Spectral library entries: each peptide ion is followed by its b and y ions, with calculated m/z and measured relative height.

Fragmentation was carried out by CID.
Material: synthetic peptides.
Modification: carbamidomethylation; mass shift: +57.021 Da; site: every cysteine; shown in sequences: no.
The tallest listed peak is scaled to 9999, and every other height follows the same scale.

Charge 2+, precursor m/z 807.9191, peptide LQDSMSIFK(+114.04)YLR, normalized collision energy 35
* 242.150 -> 500 b2,
* 288.203 -> 900 y2,
* 357.177 -> 1100 b3,
* 444.209 -> 700 b4,
* 451.266 -> 4899 y3,
* 520.798 -> 200 y7^2+,
* 575.249 -> 900 b5,
* 586.318 -> 300 y8^2+,
* 629.834 -> 400 y9^2+,
* 662.281 -> 600 b6,
* 664.321 -> 200 b10^2+,
* 687.348 -> 3401 y10^2+,
* 693.404 -> 4599 y4,
* 751.377 -> 3100 y11^2+,
* 775.365 -> 1600 b7,
* 840.473 -> 9999 y5,
* 922.434 -> 400 b8,
* 953.557 -> 3100 y6,
* 1040.589 -> 8100 y7,
* 1164.572 -> 2300 b9,
* 1171.629 -> 1999 y8,
* 1258.661 -> 2400 y9,
* 1327.635 -> 900 b10,
* 1373.688 -> 4599 y10,
* 1440.719 -> 1800 b11

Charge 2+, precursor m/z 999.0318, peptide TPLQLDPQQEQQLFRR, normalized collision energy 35
* 665.355 -> 9999 y10^2+,
* 668.361 -> 1400 b6,
* 847.490 -> 200 y6,
* 899.982 -> 600 y14^2+,
* 1329.702 -> 2400 y10

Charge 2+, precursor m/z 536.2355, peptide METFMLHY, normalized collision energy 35
* 182.081 -> 4899 y1,
* 261.090 -> 4399 b2,
* 319.140 -> 900 y2,
* 355.670 -> 500 y5^2+,
* 362.138 -> 1100 b3,
* 432.224 -> 1400 y3,
* 445.699 -> 6000 b7^2+,
* 470.715 -> 200 y7^2+,
* 509.206 -> 1000 b4,
* 563.265 -> 1500 y4,
* 640.247 -> 300 b5,
* 710.333 -> 1999 y5,
* 753.331 -> 300 b6,
* 811.381 -> 9501 y6,
* 890.390 -> 9999 b7,
* 940.423 -> 1100 y7

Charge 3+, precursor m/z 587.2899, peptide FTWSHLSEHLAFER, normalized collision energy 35
* 175.119 -> 100 y1,
* 249.123 -> 700 b2,
* 386.709 -> 600 y6^2+,
* 451.230 -> 1000 y3,
* 494.746 -> 700 y8^2+,
* 522.267 -> 3300 y4,
* 551.288 -> 800 y9^2+,
* 563.259 -> 1400 b9^2+,
* 619.801 -> 2199 b10^2+,
* 635.351 -> 1800 y5,
* 655.320 -> 900 b11^2+,
* 659.294 -> 100 b5,
* 663.333 -> 3899 y11^2+,
* 728.854 -> 100 b12^2+,
* 756.373 -> 9999 y12^2+,
* 772.378 -> 700 b6,
* 793.375 -> 600 b13^2+,
* 806.897 -> 1500 y13^2+,
* 901.453 -> 200 y7,
* 988.452 -> 900 b8,
* 1101.569 -> 200 y9,
* 1125.511 -> 100 b9

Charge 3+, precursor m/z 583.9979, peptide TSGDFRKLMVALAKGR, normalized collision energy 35
* 175.119 -> 400 y1,
* 189.087 -> 600 b2,
* 232.140 -> 700 y2,
* 272.682 -> 900 y5^2+,
* 308.200 -> 1100 y6^2+,
* 357.735 -> 800 y7^2+,
* 360.235 -> 1999 y3,
* 361.135 -> 1200 b4,
* 396.704 -> 200 b7^2+,
* 423.255 -> 800 y8^2+,
* 431.272 -> 6899 y4,
* 453.246 -> 2900 b8^2+,
* 479.797 -> 1000 y9^2+,
* 508.204 -> 1800 b5,
* 518.766 -> 2300 b9^2+,
* 544.357 -> 8100 y5,
* 568.300 -> 2300 b10^2+,
* 603.819 -> 1899 b11^2+,
* 615.394 -> 9999 y6,
* 621.895 -> 500 y11^2+,
* 660.361 -> 2400 b12^2+,
* 664.305 -> 600 b6,
* 695.429 -> 9198 y12^2+,
* 714.462 -> 4699 y7,
* 752.943 -> 900 y13^2+,
* 759.927 -> 1600 b14^2+,
* 781.453 -> 7997 y14^2+,
* 788.437 -> 700 b15^2+,
* 792.400 -> 1600 b7,
* 824.969 -> 2700 y15^2+,
* 845.503 -> 2199 y8,
* 905.484 -> 800 b8,
* 958.587 -> 400 y9,
* 1036.524 -> 700 b9,
* 1135.593 -> 300 b10,
* 1206.630 -> 200 b11

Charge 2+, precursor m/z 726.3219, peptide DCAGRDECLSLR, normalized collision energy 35
* 375.235 -> 200 y3,
* 488.319 -> 100 y4,
* 560.225 -> 400 b5,
* 588.793 -> 300 y10^2+,
* 648.350 -> 800 y5,
* 668.808 -> 9999 y11^2+,
* 675.252 -> 800 b6,
* 777.392 -> 1100 y6,
* 804.294 -> 400 b7,
* 892.419 -> 500 y7,
* 964.325 -> 100 b8,
* 1077.409 -> 200 b9,
* 1164.441 -> 200 b10,
* 1277.525 -> 300 b11

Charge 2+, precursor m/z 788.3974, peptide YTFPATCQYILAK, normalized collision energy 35
* 265.118 -> 100 b2,
* 331.234 -> 400 y3,
* 412.187 -> 200 b3,
* 444.318 -> 200 y4,
* 580.277 -> 100 b5,
* 582.808 -> 8398 y10^2+,
* 607.381 -> 100 y5,
* 656.342 -> 9999 y11^2+,
* 681.324 -> 200 b6,
* 706.866 -> 200 y12^2+,
* 735.440 -> 200 y6,
* 895.471 -> 800 y7,
* 996.518 -> 1000 y8,
* 1067.555 -> 600 y9,
* 1164.608 -> 7402 y10,
* 1245.561 -> 300 b10,
* 1311.677 -> 500 y11,
* 1358.645 -> 200 b11,
* 1429.682 -> 100 b12

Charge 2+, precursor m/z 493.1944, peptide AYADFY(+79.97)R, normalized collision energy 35
* 235.108 -> 3701 b2,
* 306.145 -> 1400 b3,
* 376.144 -> 400 y5^2+,
* 418.149 -> 900 y2,
* 421.172 -> 800 b4,
* 457.676 -> 900 y6^2+,
* 565.217 -> 1300 y3,
* 568.240 -> 400 b5,
* 680.244 -> 3899 y4,
* 751.281 -> 9999 y5,
* 811.270 -> 200 b6

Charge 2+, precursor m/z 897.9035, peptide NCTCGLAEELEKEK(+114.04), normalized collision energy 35
* 261.156 -> 1000 y1,
* 275.081 -> 500 b2,
* 376.129 -> 300 b3,
* 390.198 -> 900 y2,
* 518.293 -> 5497 y3,
* 536.159 -> 400 b4,
* 593.181 -> 400 b5,
* 601.817 -> 400 y9^2+,
* 630.328 -> 1000 y10^2+,
* 647.336 -> 2800 y4,
* 703.308 -> 400 b12^2+,
* 706.265 -> 1700 b6,
* 710.343 -> 600 y11^2+,
* 760.420 -> 6298 y5,
* 767.829 -> 800 b13^2+,
* 777.302 -> 800 b7,
* 840.882 -> 9999 y13^2+,
* 889.463 -> 5200 y6,
* 906.344 -> 300 b8,
* 1018.505 -> 4599 y7,
* 1035.387 -> 1200 b9,
* 1089.542 -> 8100 y8,
* 1148.471 -> 1300 b10,
* 1202.626 -> 1200 y9,
* 1259.648 -> 3798 y10,
* 1277.514 -> 2099 b11,
* 1405.609 -> 1100 b12,
* 1419.678 -> 2600 y11,
* 1520.726 -> 2099 y12,
* 1534.651 -> 3401 b13

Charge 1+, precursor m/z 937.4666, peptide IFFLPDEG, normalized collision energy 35
* 408.228 -> 2099 b3,
* 417.162 -> 9999 y4,
* 521.312 -> 1899 b4,
* 530.246 -> 2199 y5,
* 618.365 -> 300 b5,
* 677.314 -> 1999 y6,
* 733.392 -> 400 b6,
* 824.383 -> 500 y7,
* 862.435 -> 6699 b7

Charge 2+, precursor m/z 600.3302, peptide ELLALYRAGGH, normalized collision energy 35
* 213.098 -> 500 y2,
* 243.134 -> 1800 b2,
* 270.120 -> 400 y3,
* 341.157 -> 1200 y4,
* 356.218 -> 1500 b3,
* 387.206 -> 800 y7^2+,
* 422.725 -> 1999 y8^2+,
* 427.255 -> 1999 b4,
* 479.267 -> 7997 y9^2+,
* 494.285 -> 400 b9^2+,
* 497.258 -> 2900 y5,
* 522.795 -> 800 b10^2+,
* 535.809 -> 1200 y10^2+,
* 540.339 -> 1300 b5,
* 660.321 -> 9999 y6,
* 703.403 -> 700 b6,
* 773.405 -> 6899 y7,
* 844.442 -> 6298 y8,
* 859.504 -> 1700 b7,
* 930.541 -> 700 b8,
* 957.526 -> 1999 y9,
* 987.562 -> 900 b9,
* 1044.584 -> 2199 b10